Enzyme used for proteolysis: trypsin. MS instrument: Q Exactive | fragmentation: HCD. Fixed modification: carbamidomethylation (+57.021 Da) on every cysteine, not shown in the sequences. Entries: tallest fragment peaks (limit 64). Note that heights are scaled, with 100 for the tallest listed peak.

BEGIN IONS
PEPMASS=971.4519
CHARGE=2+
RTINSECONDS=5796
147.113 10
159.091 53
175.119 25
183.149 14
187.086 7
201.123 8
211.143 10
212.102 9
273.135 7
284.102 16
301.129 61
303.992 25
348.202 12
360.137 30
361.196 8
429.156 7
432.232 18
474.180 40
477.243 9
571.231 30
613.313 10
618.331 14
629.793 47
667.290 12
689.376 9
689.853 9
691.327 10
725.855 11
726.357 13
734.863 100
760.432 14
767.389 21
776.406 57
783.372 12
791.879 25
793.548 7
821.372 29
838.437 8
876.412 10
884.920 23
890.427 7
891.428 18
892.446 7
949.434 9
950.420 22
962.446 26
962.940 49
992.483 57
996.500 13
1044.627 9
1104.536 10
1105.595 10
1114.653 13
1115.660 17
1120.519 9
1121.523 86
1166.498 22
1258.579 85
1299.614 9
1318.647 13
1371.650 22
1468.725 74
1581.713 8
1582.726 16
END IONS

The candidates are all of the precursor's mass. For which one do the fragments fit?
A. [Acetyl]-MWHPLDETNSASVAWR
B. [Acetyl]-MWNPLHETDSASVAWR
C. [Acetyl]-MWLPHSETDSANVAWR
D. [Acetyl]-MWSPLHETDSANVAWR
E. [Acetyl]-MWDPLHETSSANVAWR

B. The number of matched b and y ions is 12 for A, 23 for B, 7 for C, 7 for D and 8 for E.

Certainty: 0.99
Labelled peaks: 159.091 imm. W, 175.119 y1, 183.149 internal-PL-CO, 211.143 internal-PL, 212.102 internal-NP, 273.135 internal-WN-CO, 301.129 internal-WN, 348.202 internal-PLH, 360.137 b2, 361.196 y2, 432.232 y3, 474.180 b3, 477.243 internal-PLHE, 571.231 b4, 618.331 y5, 629.793 y11²⁺, 667.290 b5-NH3, 689.376 y6, 725.855 y13-H2O²⁺, 726.357 y13-NH3²⁺, 734.863 y13²⁺, 776.406 y7, 783.372 y14-NH3²⁺, 791.879 y14²⁺, 821.372 b6, 876.412 y15-NH3²⁺, 884.920 y15²⁺, 891.428 y8, 950.420 b7, 962.446 precursor-H2O²⁺, 962.940 precursor-NH3²⁺, 992.483 y9, 1121.523 y10, 1166.498 b9, 1258.579 y11, 1371.650 y12, 1468.725 y13, 1581.713 b14, 1582.726 b14 13C